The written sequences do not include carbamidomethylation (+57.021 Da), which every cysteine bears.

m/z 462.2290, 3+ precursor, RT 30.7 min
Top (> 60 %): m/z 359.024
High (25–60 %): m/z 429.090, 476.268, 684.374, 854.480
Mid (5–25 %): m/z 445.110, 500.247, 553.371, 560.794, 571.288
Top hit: SCWPGILAHESK
Confidence: highly likely, 90%
Modifications: only the fixed ones
Intensity explained: 47%
Observed mass: 1383.665 Da
Annotated peaks:
mz,ion
500.247,y_4+
571.288,y_5+
684.374,y_6+
854.480,y_8+
476.268,y_9++
560.794,y_10-NH3++

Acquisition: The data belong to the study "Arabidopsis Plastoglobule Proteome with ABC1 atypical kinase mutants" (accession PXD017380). The material is from Arabidopsis thaliana. Recorded for this sample: strain: Col-0; time: 2.5 weeks growth; medium: soil, 16 hour photoperiod. The protein sample was treated with trypsin for digestion. Note that the instrument was Q Exactive.